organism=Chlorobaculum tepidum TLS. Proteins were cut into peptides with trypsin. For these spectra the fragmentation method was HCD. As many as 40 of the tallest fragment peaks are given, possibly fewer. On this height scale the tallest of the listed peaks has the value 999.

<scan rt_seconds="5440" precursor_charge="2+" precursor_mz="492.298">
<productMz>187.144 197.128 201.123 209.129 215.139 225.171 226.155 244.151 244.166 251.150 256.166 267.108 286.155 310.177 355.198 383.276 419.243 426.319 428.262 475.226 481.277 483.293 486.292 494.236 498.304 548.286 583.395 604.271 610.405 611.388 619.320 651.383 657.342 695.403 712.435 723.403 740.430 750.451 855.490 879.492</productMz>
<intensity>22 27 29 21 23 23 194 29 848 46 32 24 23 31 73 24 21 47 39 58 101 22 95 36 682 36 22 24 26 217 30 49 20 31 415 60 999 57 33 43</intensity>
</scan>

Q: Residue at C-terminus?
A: Lysine, symbol K.

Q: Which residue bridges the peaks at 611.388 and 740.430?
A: The interval measures 129.042 and matches glutamate (E), residue mass 129.043.

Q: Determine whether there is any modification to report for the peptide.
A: No reportable modification.

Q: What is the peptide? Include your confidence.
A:
1. RILDIEPK, 99%

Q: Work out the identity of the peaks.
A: y_2-18 at 226.155, y_2 at 244.166, y_3-18 at 355.198, b_3 at 383.276, b_7^2+ at 419.243, b_4-17 at 481.277, precursor-18^2+ at 483.293, y_4 at 486.292, b_4 at 498.304, a_5 at 583.395, b_5 at 611.388, a_6 at 712.435, b_6-17 at 723.403, b_6 at 740.430

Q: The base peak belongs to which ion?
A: m/z 740.430 corresponds to b_6, i.e. the first 6 residues (RILDIE), charge 1+.

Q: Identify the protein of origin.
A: Fructose-1,6-bisphosphatase class 1 (fbp, Q8KFG8), residues 299 to 306.

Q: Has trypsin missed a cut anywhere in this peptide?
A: 1, C-terminal to R1.